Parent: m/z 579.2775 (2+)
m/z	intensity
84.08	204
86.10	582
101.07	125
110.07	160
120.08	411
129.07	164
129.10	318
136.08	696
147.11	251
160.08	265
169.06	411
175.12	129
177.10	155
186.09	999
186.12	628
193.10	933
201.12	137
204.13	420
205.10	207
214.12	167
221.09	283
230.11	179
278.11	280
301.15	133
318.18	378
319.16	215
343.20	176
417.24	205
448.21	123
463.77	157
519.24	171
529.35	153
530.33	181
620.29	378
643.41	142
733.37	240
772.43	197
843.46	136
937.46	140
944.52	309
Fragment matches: 147.11 y1 +K, 204.13 y2 +G, 319.16 y3 +D, 448.21 y4 +E, 519.24 y5 +A, 620.29 y6 +T, 733.37 y7 +I, 937.46 y9 +GF, 221.09 b2 +GY, 278.11 b3 +G, 129.10 y1-H2O, 186.12 y2-H2O, 301.15 y3-H2O, 193.10 a2, 177.10 internal GF-CO, 205.10 internal GF, 84.08 imm. K-NH3, 86.10 imm. L/I, 120.08 imm. F, 136.08 imm. Y
Peptide: GYGFITAEDGK, high
PTMs: none
Chemical formula: C52H76N12O18
Calculated mass: 1156.5401 Da
Mass error: +0.3 ppm
Bond coverage: 9 of 10
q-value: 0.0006
Probable co-eluting peptide: GQVTQLLVNGK [z=2] - 186.09 b2, 318.18 y3, 417.24 y4, 530.33 y5, 643.41 y6

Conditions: Experimental condition: organism: human gut metagenome; material: feces. Cleavage enzyme: trypsin. For these measurements the instrument was Q Exactive HF.